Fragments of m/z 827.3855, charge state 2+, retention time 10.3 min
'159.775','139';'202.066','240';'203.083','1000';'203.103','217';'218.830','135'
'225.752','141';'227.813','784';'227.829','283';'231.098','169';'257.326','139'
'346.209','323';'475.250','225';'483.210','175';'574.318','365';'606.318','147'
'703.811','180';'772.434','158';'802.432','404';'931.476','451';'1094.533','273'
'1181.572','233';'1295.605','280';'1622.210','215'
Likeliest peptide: TEQNSYEDIVEGAAK - very strong
Mods: none
Elemental formula: C69H108N18O29
Error: +2.1 ppm
Matched intensity: 44%
Bond coverage: 9 of 14
Protein's organism: Campylobacter jejuni
Order not fixed by the main ion series: T1-E2, D8-I9, G12-K15
Fragment ions: 203.10 a2, 231.10 b2, 346.21 y4, 475.25 y5, 574.32 y6, 802.43 y8, 931.48 y9, 1094.53 y10, 1181.57 y11, 1295.61 y12

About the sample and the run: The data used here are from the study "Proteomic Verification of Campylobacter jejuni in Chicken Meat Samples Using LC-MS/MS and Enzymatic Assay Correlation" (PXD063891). Organism: Campylobacter jejuni. Experimental condition: material: bacterial colonies isolated from retail chicken meat; medium: selective agar, microaerobic, 37 °C; extract: whole-cell lysate, in-gel trypsin digest. Protein digestion was performed with trypsin. Measured on Orbitrap Exploris 240.